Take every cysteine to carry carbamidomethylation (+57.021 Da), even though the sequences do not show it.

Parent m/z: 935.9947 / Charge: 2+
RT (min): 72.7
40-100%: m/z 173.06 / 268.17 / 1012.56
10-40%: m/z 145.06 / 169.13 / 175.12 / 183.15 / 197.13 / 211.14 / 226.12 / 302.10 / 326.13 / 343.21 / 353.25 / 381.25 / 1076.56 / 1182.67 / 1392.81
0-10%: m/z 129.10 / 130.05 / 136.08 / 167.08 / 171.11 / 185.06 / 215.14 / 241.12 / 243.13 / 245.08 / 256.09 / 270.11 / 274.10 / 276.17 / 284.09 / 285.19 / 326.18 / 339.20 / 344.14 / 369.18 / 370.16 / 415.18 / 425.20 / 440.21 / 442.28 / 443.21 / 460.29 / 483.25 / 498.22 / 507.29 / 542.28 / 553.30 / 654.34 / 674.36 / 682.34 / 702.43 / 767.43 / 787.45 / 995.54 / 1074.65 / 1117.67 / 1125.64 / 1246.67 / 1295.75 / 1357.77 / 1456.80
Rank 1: GDELPLGIPQLM[Oxidation]MALTR
Match probability: 0.50
Next best: GDELPLGIPQLMM[Oxidation]ALTR - 0.45
The peaks do not settle the modification site.
Neutral mass: 1869.975 Da
Explained peaks for the first candidate: 1012.56: y9-64; 268.17: int(PLG); 173.06: b2; 302.10: b3; 1392.81: y13-64; 1076.56: y9; 175.12: y1; 1182.67: y11-64; 381.25: int(LPLG); 145.06: a2; 339.20: int(IPQ); 442.28: y4-18; 284.09: b3-18; 1125.64: y10-64; 1456.80: y13; 1295.75: y12-64; 274.10: a3; 654.34: a7; 787.45: y7-64; 682.34: b7; 1246.67: y11; 460.29: y4; 415.18: b4; 674.36: y6-64; 276.17: y2

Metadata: Proteins were cut into peptides with trypsin. Fragmentation technique: HCD.